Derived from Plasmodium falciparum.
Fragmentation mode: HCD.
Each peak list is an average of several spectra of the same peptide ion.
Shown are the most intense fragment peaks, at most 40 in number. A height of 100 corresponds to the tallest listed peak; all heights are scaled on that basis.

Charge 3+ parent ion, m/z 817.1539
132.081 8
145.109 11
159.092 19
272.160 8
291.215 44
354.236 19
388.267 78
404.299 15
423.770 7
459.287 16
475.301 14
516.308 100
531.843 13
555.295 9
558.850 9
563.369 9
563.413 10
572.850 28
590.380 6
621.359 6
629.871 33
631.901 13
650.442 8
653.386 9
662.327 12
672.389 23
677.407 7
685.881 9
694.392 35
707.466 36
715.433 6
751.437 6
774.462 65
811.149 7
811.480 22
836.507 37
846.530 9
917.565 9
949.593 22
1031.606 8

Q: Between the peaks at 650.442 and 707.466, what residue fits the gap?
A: That is a gap of 57.024, so it matches glycine (G) (residue mass 57.021).

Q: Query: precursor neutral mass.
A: 2448.440 Da, i.e. (m/z − 1.00728) × 3.

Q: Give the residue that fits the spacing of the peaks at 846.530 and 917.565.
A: Subtraction gives 71.035, which matches the residue mass of alanine (A) (71.037).

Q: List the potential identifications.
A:
1. [iTRAQ4plex]-NK[iTRAQ4plex]TTIANINELIEGSK[iTRAQ4plex]K[iTRAQ4plex], 0.99

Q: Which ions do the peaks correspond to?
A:
516.308 b7^2+
291.215 y1
836.507 y5
707.466 y4
694.392 b10^2+
629.871 b9^2+
572.850 b8^2+
811.480 parent-NH3^3+
949.593 y6
354.236 y4^2+
459.287 b6^2+
475.301 y6^2+
531.843 y7^2+
145.109 cleaved tag
563.413 y2
685.881 b10-NH3^2+
846.530 b5
917.565 b6
653.386 y9^2+
1031.606 b7
650.442 y3
811.149 parent-H2O^3+
423.770 b5^2+
715.433 b4-H2O
621.359 b9-NH3^2+